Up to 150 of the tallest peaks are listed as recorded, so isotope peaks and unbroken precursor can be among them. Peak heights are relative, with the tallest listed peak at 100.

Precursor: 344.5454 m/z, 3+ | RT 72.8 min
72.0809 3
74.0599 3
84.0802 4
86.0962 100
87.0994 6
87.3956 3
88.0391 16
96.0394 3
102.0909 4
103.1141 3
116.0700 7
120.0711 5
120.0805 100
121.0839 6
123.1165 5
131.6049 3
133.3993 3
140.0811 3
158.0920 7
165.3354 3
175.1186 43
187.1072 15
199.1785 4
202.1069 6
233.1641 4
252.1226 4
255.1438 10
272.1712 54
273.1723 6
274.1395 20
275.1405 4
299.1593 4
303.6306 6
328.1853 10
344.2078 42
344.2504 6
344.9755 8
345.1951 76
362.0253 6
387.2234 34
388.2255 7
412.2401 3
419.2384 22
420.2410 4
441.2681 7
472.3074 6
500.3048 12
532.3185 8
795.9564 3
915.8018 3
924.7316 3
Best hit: SK(+58.01)LILFPR
Estimated confidence: 75%
Fragment annotation: Imm-L/I = 86.0962; Imm-L/I iso1 = 87.0994; Imm-F = 120.0805; Imm-F iso1 = 121.0839; y1-NH3 = 158.0920; y1 = 175.1186; y2-NH3 = 255.1438; y2 = 272.1712; y2 iso1 = 273.1723; b2 = 274.1395; b2 iso1 = 275.1405; b3 = 387.2234; b3 iso1 = 388.2255; y3 = 419.2384; y3 iso1 = 420.2410; b4 = 500.3048; y4 = 532.3185

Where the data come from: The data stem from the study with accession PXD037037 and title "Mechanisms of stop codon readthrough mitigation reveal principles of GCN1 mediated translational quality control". Species in the dataset: Caenorhabditis elegans and Homo sapiens. The sample was digested using trypsin. Setup: Q Exactive HF, HCD.